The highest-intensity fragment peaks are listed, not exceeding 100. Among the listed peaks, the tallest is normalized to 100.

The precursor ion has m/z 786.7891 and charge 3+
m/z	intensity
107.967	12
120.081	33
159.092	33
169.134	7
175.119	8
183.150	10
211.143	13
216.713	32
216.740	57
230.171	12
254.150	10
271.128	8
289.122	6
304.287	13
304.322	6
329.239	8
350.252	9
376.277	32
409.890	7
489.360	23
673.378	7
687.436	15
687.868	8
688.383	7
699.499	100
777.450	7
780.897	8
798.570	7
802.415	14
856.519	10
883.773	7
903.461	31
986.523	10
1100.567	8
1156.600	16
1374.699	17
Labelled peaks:
376.277,y1
489.360,y2
699.499,y4
350.252,y4 2+
798.570,y5
673.378,b4
802.415,b5
903.461,b6
1156.600,b9
1374.699,b11
183.150,internal-PL-CO
211.143,internal-PL
254.150,internal-PVG
120.081,imm. F
159.092,imm. W
230.171,cleaved tag
Best match: [TMT6plex]-QDTVETPVGFAWVPLLK[TMT6plex] [very strong, 99%]
Modified residues: a TMT 6/10/11-plex tag on the N-terminus and a TMT 6/10/11-plex tag on K17
Chemical formula: C106[13C]8H178N22[15N]2O29
Monoisotopic mass: 2357.3401 Da
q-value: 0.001
Protein match: Dedicator of cytokinesis 11 (Dock11, A0A0G2JV16)
Protein positions: 748-764
Taxon: Rattus norvegicus

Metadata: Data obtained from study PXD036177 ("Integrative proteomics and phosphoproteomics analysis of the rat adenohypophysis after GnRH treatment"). Sampled organism(s): Rattus norvegicus. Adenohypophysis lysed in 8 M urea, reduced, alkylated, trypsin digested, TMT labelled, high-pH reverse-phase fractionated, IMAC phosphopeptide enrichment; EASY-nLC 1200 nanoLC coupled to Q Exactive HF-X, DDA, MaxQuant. Recorded for this sample: material: adenohypophysis; multiplexed conditions: negative control and GnRH (gonadorelin) treated. The protease here was trypsin. The data were collected using HCD fragmentation.